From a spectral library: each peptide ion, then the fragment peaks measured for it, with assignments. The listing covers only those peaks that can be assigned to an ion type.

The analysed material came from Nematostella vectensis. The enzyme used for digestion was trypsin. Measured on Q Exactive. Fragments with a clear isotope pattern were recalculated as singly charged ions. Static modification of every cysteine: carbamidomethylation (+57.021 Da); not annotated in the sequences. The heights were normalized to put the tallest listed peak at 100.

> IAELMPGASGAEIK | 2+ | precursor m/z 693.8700
102.055	3	E immonium
104.053	2	M immonium
129.102	10	y1-H2O
147.113	4	y1
157.134	7	a2
185.129	18	b2
201.087	5	internal AE
215.139	6	internal EL-CO
217.137	2	internal LM-CO
243.133	5	internal EL
245.132	6	internal LM
260.196	2	y2
286.177	2	a3
314.171	43	b3
399.258	5	a4
427.254	13	b4
445.211	13	internal AELM
604.335	4	y6
732.387	5	y8
811.430	4	y9-H2O
829.440	100	y9
960.480	17	y10
1073.563	6	y11
1202.610	3	y12
P(correct): 0.99

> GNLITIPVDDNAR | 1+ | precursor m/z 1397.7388
246.155	2	y2
285.155	1	b3
360.199	86	y3
457.212	1	y4-H2O
475.226	100	y4
499.286	2	b5
590.255	2	y5
594.361	5	b6-H2O
612.263	2	internal PVDDNA
612.363	2	b6
769.348	25	y7-NH3
786.372	21	y7
882.437	2	y8-NH3
899.457	7	y8
983.472	2	y9-NH3
1226.660	2	y11
1323.670	2	y12-NH3
1379.718	30	parent-H2O
1380.702	37	parent-NH3
P(correct): 0.99